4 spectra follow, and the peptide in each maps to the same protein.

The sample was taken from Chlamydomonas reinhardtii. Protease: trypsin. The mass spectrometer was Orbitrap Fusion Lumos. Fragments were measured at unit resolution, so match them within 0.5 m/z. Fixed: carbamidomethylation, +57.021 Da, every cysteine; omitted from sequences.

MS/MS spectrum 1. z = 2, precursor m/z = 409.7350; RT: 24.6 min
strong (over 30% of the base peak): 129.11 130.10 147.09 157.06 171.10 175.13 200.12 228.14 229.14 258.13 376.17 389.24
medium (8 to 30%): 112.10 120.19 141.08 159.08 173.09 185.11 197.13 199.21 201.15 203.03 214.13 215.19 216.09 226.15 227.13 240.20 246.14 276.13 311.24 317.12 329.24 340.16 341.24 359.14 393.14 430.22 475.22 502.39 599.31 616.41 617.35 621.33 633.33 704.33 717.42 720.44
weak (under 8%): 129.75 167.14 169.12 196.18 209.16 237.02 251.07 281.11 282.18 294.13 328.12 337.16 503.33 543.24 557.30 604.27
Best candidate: TTNLLEK (0.99)
Labelled peaks:
ion	m/z
y1-H2O	129.11
y1-NH3	130.10
y1	147.09
a2	175.13
b2-H2O	185.11
b2	203.03
y2-H2O	258.13
y2	276.13
b3	317.12
y3	389.24
b4	430.22
y4	502.39
y4+i	503.33
b5	543.24
y5-NH3	599.31
y5	616.41
y6	717.42

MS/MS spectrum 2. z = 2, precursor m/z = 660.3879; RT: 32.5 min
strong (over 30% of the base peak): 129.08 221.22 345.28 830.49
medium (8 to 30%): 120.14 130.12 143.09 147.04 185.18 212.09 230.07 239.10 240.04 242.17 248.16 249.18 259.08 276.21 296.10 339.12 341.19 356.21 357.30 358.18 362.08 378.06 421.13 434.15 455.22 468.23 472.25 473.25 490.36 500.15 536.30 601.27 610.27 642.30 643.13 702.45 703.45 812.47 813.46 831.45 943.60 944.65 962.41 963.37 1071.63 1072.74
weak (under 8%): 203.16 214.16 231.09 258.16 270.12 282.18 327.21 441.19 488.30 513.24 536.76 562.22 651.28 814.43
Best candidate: TFKIQTQKPTK (0.99)
Labelled peaks:
ion	m/z
immonium F	120.14
y1-H2O	129.08
y1	147.04
a2	221.22
y2	248.16
b2	249.18
y3-H2O	327.21
y3	345.28
b4-H2O or y8^2	472.25
b8^2	488.30
b4	490.36
prec-H2O^2	651.28
y6	702.45
y7-H2O	812.47
y7	830.49
y7+i	831.45
y8	943.60
y8+i	944.65
y9	1071.63
b9	1072.74

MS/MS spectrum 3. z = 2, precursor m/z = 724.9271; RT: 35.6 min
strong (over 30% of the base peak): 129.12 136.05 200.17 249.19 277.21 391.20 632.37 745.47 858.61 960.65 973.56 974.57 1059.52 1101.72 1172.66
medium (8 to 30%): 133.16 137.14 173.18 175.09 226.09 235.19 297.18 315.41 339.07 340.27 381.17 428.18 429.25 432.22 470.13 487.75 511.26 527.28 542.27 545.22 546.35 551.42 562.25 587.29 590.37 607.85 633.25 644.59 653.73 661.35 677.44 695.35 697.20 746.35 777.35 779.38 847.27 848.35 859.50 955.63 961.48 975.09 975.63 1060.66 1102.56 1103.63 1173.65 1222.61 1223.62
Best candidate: YLAKDILSLGSLR (0.99)
Labelled peaks:
ion	m/z
y1	175.09
a2	249.19
b2	277.21
y4	432.22
y5-H2O	527.28
y5	545.22
y5+i	546.35
y10^2	551.42
y6	632.37
y6+i	633.25
y7	745.47
y7+i	746.35
y8	858.61
y8+i	859.50
y9	973.56
y9+i	974.57
y10	1101.72
y10+i	1102.56
y11	1172.66
y11+i	1173.65

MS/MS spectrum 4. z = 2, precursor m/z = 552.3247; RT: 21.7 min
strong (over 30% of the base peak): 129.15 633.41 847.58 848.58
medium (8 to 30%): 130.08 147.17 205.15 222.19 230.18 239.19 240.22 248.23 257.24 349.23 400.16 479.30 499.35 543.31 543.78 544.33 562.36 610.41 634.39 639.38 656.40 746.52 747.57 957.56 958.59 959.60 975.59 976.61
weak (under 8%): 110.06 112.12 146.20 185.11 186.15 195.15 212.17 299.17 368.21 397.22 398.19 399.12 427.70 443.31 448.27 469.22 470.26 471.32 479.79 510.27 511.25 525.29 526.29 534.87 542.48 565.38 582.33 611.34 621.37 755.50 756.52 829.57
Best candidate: KQTIANVTTK (0.99)
Labelled peaks:
ion	m/z
y1-H2O	129.15
y1	147.17
y2-H2O	230.18
b2-H2O	239.19
b2-NH3	240.22
y2	248.23
b2	257.24
y3	349.23
a4	443.31
y4	448.27
b4	471.32
b9^2 or y9-H2O^2	479.30
b5-NH3	525.29
b5	542.48
prec-H2O^2	543.31
y5	562.36
y6	633.41
y6+i	634.39
b6-NH3	639.38
b6	656.40
y7	746.52
y7+i	747.57
b7	755.50
b7+i	756.52
y8-H2O	829.57
y8	847.58
y8+i	848.58
b9	957.56
y9-NH3	958.59
y9-NH3+i	959.60
y9	975.59
y9+i	976.61

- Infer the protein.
  Small ribosomal subunit protein uS3c (rps3, Q08365).

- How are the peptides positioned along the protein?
  TFKIQTQKPTK (171-181), YLAKDILSLGSLR (345-357), KQTIANVTTK (416-425), TTNLLEK (605-611).

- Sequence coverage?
  41 of the 712 residues, or 6%.